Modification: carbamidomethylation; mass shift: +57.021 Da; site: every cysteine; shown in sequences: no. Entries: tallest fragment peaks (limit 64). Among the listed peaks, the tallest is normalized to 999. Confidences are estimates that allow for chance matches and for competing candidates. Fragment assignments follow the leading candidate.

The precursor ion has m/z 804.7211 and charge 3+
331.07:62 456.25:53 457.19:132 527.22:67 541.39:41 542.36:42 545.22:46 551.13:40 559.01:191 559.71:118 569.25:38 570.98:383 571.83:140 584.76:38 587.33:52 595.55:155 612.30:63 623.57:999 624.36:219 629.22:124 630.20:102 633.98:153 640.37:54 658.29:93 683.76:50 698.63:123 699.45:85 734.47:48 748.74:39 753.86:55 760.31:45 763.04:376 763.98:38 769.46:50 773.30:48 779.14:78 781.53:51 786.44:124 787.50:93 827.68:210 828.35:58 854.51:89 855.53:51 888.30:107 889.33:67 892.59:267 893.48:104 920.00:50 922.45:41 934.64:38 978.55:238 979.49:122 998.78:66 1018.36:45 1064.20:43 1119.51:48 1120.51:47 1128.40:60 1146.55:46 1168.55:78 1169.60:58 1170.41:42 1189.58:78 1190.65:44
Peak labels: 545.22 y4 | 658.29 y5 | 854.51 y7 | 698.63 y11++ | 763.04 y12++ | 892.59 y15++ | 595.55 y15+++ | 978.55 y17++ | 457.19 b5 | 629.22 b7 | 773.30 b9 | 888.30 b10 | 828.35 b16++ | 934.64 b18++ | 623.57 b18+++ | 527.22 y4-H2O | 640.37 y5-H2O | 612.30 b7-NH3 | 633.98 y10++ or y16+++ | 855.53 y7 isotope | 889.33 b10 isotope
Proposed peptide: RAGGDGDSGDEEQQRPVIEQIR
Estimated probability: 99%
Modifications: none
Chemical formula: C96H158N34O39
Theoretical neutral mass: 2411.1425 Da
Error: -0.4 ppm
Matched intensity: 49%
Cleavages seen: 9 of 21
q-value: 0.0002
Measured neutral mass: 2411.141 Da

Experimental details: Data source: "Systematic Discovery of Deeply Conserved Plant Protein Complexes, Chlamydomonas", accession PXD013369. The biological material was derived from Chlamydomonas reinhardtii. Recorded for this sample: run type: fraction series; strain: UTEX 2337 (cell wall-less); material: whole cells; extract: nuclear extract (CelLytic PN kit); method: size exclusion fractionation (BioSep-SEC-s4000), Orbitrap Fusion; fraction: 14. Proteins were subjected to digestion with trypsin. Fragments were measured at unit resolution, so match them within 0.5 m/z.